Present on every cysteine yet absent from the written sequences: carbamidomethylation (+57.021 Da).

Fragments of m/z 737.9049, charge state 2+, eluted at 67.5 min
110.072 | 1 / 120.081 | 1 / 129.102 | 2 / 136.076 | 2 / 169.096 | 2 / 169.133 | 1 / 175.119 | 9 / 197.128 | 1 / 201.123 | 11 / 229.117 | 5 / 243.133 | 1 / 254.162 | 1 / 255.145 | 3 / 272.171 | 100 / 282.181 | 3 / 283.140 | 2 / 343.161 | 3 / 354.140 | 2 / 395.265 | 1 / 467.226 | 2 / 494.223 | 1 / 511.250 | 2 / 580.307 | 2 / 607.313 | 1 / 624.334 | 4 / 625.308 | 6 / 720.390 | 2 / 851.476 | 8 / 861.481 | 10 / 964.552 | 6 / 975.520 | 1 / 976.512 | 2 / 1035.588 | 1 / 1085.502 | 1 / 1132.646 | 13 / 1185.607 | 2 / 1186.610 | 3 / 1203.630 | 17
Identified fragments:
110.072 → Imm-H
169.096 → internal PA
175.119 → y1
201.123 → a2
229.117 → b2
254.162 → y2-H2O
255.145 → y2-NH3
272.171 → y2
282.181 → internal PAL
283.140 → internal NPA
343.161 → b3
354.140 → internal HTD
395.265 → internal PALL
467.226 → internal LHTD
494.223 → b5-NH3
511.250 → b5
607.313 → b6-NH3
624.334 → b6
625.308 → y5
720.390 → b7-NH3
851.476 → y7
964.552 → y8
1035.588 → y9
1132.646 → y10
1186.610 → b11-NH3
1203.630 → b11
Call: DLNPALLLHTDPR, 99%
Modified residues: none
Chemical formula: C65H107N19O20
Mass error: +0.9 ppm
Matched intensity: 89%
Backbone bonds with an ion: 8 of 12
Protein: Male fertility factor kl5 (kl-5, Q5LJN5)
Location: 811-823
Precursor neutral mass: 1473.795 Da
Order not shown by the fragments: D1-L2, H9-D11

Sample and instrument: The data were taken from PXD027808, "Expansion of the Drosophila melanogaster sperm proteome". Organism: Drosophila melanogaster. The sample: strain: w1118; material: sperm from seminal vesicles; time: 7 days old; medium: cornmeal medium. The enzyme used for digestion was trypsin. The data come from Q Exactive.